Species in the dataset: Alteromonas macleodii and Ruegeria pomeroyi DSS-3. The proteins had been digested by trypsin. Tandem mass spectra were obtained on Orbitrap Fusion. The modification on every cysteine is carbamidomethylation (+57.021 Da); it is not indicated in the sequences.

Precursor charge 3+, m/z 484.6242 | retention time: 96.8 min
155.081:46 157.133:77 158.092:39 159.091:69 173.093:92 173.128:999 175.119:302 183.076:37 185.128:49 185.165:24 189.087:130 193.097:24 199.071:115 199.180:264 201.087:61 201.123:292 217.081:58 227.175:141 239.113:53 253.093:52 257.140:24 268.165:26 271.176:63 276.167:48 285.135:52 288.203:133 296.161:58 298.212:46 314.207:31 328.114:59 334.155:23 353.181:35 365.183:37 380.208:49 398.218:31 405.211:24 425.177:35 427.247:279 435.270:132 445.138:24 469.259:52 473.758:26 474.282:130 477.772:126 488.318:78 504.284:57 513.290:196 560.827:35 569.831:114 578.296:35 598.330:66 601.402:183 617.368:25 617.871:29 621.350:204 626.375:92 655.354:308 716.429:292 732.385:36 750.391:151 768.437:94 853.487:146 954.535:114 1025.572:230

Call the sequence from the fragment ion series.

A neutral mass of 1450.851 Da follows from the precursor at m/z 484.6242 with charge 3+.

The y series is read from the C-terminus and starts from water plus a proton (19.018):
y1 175.119: +156.101 = R
y2 288.203: +113.084 = L/I
y4 488.318: +200.115 = a gap that may be L/I + S, or T + V (this step gives no order)
y5 601.402: +113.084 = L/I
y6 716.429: +115.027 = D
y7 853.487: +137.058 = H
y8 954.535: +101.048 = T
y9 1025.572: +71.037 = A
What is left from the last y ion to MH+: 426.29 = an unread stretch

b series, N-terminal residue first, counted from a proton (1.007):
b2 201.123: +200.116 = a gap that may be L/I + S, or T + V (this step gives no order)
b3 314.207: +113.084 = L/I

Between the cleavages of b 314.207 and y 1025.572, by the precursor mass: 113.09 = L/I

Putting the steps together: (200.116 Da)LLATHDL(200.115 Da)LR. This is not a full sequence. Leu and Ile weigh the same, so both are written L.

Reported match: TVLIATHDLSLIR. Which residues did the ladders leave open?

200.116 = TV (calculated 200.116)
200.115 = SL (calculated 200.116)
Peptide mass: 1450.851 Da (calculated).

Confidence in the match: firm
Ions assigned:
y1 +R: 175.119
y2 +I: 288.203
y4 +SL: 488.318
y5 +L: 601.402
y6 +D: 716.429
y7 +H: 853.487
y7++: 427.247
y8 +T: 954.535
y8++: 477.772
y9 +A: 1025.572
y9++: 513.290
y10++ +I: 569.831
y11++ +L: 626.375
b2 +TV: 201.123
b3 +L: 314.207
y1-NH3: 158.092
y2-NH3: 271.176
y8-NH3++: 469.259
y9-H2O++: 504.284
y10-H2O++: 560.827
y11-H2O++: 617.368
a2: 173.128
internal-AT-H2O: 155.081
internal-IA-CO: 157.133
internal-AT: 173.093
internal-IA: 185.128
internal-LI-CO: 199.180
internal-LI: 227.175
internal-TH: 239.113
internal-HD: 253.093
internal-LIA: 298.212
internal-ATHD: 425.177
y11-H2O++ isotope: 617.871